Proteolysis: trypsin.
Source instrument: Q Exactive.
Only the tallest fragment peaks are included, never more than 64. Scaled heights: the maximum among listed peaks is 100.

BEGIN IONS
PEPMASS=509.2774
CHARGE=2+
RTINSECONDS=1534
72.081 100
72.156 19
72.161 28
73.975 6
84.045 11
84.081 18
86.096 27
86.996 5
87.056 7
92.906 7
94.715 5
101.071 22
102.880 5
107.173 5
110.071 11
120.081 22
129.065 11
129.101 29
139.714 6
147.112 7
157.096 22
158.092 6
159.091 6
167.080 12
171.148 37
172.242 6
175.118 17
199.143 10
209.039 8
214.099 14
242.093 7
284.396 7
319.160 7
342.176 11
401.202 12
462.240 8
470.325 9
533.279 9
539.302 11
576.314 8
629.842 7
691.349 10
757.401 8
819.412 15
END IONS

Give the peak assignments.
y1 at 175.118, y3 at 462.240, y4 at 533.279, y6 at 691.349, y7 at 819.412, b2 at 199.143, y1-NH3 at 158.092, y7-H2O 2+ at 401.202, a2 at 171.148, immonium V at 72.081, immonium Q-NH3 at 84.045, immonium Q at 101.071, immonium W at 159.091

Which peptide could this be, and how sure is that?
VVQSAAWTR 98%

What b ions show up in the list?
b2.

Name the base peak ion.
Peak m/z 72.081 -> immonium V: the immonium ion of valine.

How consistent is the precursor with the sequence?
The m/z should be 509.2774 in theory, so the error is -0.1 ppm.